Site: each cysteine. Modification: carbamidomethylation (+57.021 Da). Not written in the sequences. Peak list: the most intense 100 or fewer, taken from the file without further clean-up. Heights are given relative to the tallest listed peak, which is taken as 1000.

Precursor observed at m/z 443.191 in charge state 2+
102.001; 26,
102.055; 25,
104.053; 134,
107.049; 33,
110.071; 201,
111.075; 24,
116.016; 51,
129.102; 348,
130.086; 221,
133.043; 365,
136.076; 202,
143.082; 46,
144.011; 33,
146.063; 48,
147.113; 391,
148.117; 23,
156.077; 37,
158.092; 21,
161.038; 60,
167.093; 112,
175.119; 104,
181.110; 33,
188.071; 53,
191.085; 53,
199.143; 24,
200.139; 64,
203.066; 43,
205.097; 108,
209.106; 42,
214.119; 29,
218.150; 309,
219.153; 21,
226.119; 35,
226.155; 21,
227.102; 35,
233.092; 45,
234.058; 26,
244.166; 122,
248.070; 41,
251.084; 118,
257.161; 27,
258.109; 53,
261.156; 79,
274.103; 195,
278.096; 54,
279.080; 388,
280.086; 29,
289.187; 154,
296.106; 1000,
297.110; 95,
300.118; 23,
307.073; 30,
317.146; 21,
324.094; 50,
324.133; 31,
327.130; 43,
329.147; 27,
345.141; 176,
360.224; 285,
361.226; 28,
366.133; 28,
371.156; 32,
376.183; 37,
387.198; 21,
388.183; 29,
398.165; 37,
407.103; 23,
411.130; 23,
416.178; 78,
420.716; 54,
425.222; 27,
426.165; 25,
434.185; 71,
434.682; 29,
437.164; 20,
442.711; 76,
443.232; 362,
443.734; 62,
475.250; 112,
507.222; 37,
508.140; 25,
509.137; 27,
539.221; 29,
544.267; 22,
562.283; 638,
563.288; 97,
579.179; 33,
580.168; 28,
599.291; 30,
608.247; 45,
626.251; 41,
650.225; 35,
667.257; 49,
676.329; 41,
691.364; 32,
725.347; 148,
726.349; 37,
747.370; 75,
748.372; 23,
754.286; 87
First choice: CYSDAAAK - very strong, 99%
PTMs: only the fixed ones; Molecular formula: C36H56N10O14S; Bonds covered: 7 of 7
Interpreted peaks: y1-H2O 129.102, y1-NH3 130.086, a1 133.043, immonium Y 136.076, int. AA 143.082, y1 147.113, y1 13C 148.117, y2-H2O 200.139, int. SD 203.066, int. AAA 214.119, y2 218.150, y2 13C 219.153, int. DAA 258.109, int. SDA 274.103, y3 289.187, a2 296.106, a2 13C 297.110, int. DAAA 329.147, int. SDAA 345.141, y4 360.224, y4 13C 361.226, b3 411.130, precursor-H2O 2+ 434.185, precursor-NH3 2+ 434.682, int. YSDA 437.164, y5 475.250, y6-H2O 544.267, y6 562.283, y6 13C 563.288, b6-H2O 650.225, y7 725.347, y7 13C 726.349
Apparently also in the isolation window: MSCMDNK (2+), giving y2 261.156, y3 376.183, y4 507.222, y5 667.257, y6 754.286

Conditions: Species in the dataset: Homo sapiens and Mus musculus. Sample conditions: material: pancreatic islets. The protein sample was treated with trypsin for digestion. Instrument: Q Exactive, HCD.